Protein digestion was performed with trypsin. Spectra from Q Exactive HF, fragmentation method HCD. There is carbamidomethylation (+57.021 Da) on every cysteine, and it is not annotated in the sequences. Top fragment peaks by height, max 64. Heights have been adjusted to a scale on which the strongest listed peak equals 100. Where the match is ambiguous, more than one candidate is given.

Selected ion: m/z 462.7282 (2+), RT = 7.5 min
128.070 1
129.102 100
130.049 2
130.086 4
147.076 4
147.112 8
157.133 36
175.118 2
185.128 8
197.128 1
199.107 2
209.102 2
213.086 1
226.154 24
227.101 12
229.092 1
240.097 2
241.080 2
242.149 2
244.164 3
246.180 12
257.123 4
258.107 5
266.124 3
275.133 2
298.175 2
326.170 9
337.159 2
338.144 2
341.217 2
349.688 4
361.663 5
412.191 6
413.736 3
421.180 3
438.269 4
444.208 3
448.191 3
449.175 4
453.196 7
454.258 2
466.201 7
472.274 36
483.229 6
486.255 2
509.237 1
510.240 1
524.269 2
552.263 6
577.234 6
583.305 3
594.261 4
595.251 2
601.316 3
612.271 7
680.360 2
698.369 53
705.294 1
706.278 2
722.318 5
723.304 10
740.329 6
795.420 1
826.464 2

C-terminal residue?
That is glutamine (Q).

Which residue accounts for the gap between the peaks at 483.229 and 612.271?
Observed 129.042, residue mass 129.043, matched to glutamate (E).

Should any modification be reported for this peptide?
No modification to report.

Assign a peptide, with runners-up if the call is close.
ALQEAHQQ
Chance of being right: 99%

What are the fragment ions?
- 157.133: a2
- 723.304: y6-NH3
- 185.128: b2
- 612.271: y5
- 466.201: y4-NH3
- 483.229: y4
- 740.329: y6
- 412.191: y3
- 722.318: y6-H2O
- 258.107: y2-NH3
- 361.663: y6-H2O 2+
- 257.123: y2-H2O
- 594.261: y5-H2O
- 147.076: y1
- 338.144: int EAH
- 275.133: y2
- 337.159: int AHQ
- 130.049: y1-NH3

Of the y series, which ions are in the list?
y1, y2, y3, y4, y5 and y6.

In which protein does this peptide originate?
Myosin-2 (Myh2, G3UW82), residues 1005 to 1012; the same sequence is also encoded elsewhere (other genes: 7).

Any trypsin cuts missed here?
None present.

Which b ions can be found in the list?
b2.